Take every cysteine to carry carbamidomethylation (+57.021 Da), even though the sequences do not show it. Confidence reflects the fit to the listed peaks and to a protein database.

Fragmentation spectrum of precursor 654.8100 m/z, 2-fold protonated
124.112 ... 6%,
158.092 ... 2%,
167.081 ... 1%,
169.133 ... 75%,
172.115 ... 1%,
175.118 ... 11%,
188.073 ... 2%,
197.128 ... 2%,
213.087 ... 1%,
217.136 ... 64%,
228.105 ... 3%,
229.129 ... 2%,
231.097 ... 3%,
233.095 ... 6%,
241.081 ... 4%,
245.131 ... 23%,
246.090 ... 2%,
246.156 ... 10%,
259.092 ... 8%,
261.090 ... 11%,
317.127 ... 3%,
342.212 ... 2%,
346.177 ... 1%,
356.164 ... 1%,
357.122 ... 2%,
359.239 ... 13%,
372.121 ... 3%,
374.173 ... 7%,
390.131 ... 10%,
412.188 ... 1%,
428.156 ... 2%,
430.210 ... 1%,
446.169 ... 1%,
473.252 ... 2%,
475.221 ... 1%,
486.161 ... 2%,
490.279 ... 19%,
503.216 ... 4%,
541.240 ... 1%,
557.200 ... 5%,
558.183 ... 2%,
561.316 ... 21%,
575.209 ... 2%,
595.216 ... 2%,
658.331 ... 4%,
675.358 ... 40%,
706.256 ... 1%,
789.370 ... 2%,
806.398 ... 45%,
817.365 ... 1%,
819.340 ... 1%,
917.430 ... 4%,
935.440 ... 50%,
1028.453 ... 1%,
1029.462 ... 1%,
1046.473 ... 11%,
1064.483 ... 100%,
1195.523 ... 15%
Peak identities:
m/z 175.118: y1 +R
m/z 246.156: y2 +A
m/z 359.239: y3 +L
m/z 490.279: y4 +M
m/z 561.316: y5 +A
m/z 675.358: y6 +N
m/z 806.398: y7 +M
m/z 935.440: y8 +E
m/z 1064.483: y9 +E
m/z 1195.523: y10 +M
m/z 245.131: b2 +LM
m/z 374.173: b3 +E
m/z 503.216: b4 +E
m/z 819.340: b7 +MNA
m/z 158.092: y1-NH3
m/z 229.129: y2-NH3
m/z 342.212: y3-NH3
m/z 473.252: y4-NH3
m/z 658.331: y6-NH3
m/z 789.370: y7-NH3
m/z 917.430: y8-H2O
m/z 1046.473: y9-H2O
m/z 356.164: b3-H2O
m/z 217.136: a2
m/z 346.177: a3
m/z 475.221: a4
m/z 231.097: int(EE-CO)
m/z 233.095: int(ME-CO)
m/z 241.081: int(EE-H2O)
m/z 246.090: int(MN)
m/z 259.092: int(EE)
m/z 261.090: int(ME)
m/z 317.127: int(MNA)
m/z 372.121: int(MEE-H2O)
m/z 390.131: int(MEE)
m/z 430.210: int(NAML)
m/z 446.169: int(EMNA)
ID: LMEEMNAMLAR
Conf.: firm, 99%
Chemical formula: C53H93N15O17S3; Mass error: +1.4 ppm; Explained intensity: 82%; Organism: Homo sapiens; Neutral mass: 1307.605 Da

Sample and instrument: In terms of species, the sample is from Homo sapiens. Fragmented using HCD.